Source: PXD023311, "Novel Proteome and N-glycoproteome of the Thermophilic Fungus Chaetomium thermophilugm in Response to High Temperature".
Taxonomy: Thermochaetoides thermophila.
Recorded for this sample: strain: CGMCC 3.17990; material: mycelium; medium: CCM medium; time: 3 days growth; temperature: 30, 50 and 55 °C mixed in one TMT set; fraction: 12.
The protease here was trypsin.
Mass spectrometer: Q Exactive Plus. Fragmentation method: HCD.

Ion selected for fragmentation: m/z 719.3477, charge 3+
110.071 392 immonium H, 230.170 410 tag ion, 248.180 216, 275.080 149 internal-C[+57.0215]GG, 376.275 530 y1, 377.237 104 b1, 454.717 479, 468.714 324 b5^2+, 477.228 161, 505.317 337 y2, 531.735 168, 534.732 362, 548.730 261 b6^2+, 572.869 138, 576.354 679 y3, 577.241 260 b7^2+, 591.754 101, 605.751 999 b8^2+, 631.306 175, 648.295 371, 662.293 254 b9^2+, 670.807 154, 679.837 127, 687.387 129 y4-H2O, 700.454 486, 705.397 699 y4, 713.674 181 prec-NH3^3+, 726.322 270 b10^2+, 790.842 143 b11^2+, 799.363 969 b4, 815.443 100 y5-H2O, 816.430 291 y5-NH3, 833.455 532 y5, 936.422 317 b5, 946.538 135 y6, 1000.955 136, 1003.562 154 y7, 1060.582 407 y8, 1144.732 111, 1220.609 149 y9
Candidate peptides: {"[+229.1629]-FFC[+57.0215]DHC[+57.0215]GGLQEAEK[+229.1629]": "high"}
Mods: a TMT 6/10/11-plex tag on the N-terminus, carbamidomethylation on C3, carbamidomethylation on C6 and a TMT 6/10/11-plex tag on K14
Monoisotopic mass: 2155.0232 Da
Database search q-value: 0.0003
From protein: Ubiquitin carboxyl-terminal hydrolase (CTHT_0056860, G0SCD8)
Residues: 336-349
Protein's organism: Chaetomium thermophilum